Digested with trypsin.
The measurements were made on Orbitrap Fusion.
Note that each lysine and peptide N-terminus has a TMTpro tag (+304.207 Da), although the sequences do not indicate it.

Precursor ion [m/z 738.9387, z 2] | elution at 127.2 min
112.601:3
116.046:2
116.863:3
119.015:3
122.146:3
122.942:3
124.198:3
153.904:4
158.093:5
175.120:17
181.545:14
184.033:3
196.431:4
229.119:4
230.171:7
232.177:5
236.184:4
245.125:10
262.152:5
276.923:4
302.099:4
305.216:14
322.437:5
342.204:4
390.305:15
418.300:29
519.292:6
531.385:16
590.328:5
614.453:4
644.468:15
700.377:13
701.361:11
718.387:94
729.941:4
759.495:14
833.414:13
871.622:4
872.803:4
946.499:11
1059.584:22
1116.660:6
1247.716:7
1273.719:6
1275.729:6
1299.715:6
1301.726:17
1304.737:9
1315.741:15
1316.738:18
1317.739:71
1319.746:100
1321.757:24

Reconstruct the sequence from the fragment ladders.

The precursor appears at m/z 738.9387 with charge 2+; its neutral mass is 1475.863 Da.

y-ion series, C-terminus onward, starting at 19.018 (water plus a proton):
y1 175.120: +156.102 = R
y2 262.152: +87.032 = S
y? 519.292: +257.140 = a gap (could be R + T, in either order)
y? 590.328: +71.036 = A
y? 718.387: +128.059 = Q
y? 833.414: +115.027 = D
y? 946.499: +113.085 = L/I
y? 1059.584: +113.085 = L/I
The last y ion falls 417.29 short of MH+, which corresponds to L/I with the terminal +304.21

The b ions, taken from the N-terminus, build up from a proton (1.007):
b1 418.300: +417.293 = L/I with the terminal +304.21
b2 531.385: +113.085 = L/I
b3 644.468: +113.083 = L/I
b4 759.495: +115.027 = D
b? 1116.660: +357.165 = a gap, left open
Interval from the last b ion to the full peptide (MH+ less H2O): 342.20 = a gap (could be R + W, in either order)

Joining the ladders at b 1116.660 and y 519.292: 158.07 = a gap (could be A + S, or G + T, in either order)
Joining the ladders at b 1116.660 and y 262.152: 99.07 = V

From these steps alone: LLLDQA<gap 158.07>VSR. Read L as L or I.

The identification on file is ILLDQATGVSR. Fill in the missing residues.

Gap 158.07 -> TG (158.069)
Total: 1475.863 Da calculated, 1475.863 Da from the precursor.

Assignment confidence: very strong, 99%
Identified fragments: y1-NH3 158.093, y1 175.120, LD internal 229.119, y2-NH3 245.125, y2 262.152, intact tag 305.216, LLD internal 342.204, a1 390.305, b1 418.300, y5 519.292, b2 531.385, y6 590.328, b3 644.468, y7-H2O 700.377, y7-NH3 701.361, y7 718.387, p-H2O(2+) 729.941, b4 759.495, y8 833.414, y9 946.499, y10 1059.584, b8 1116.660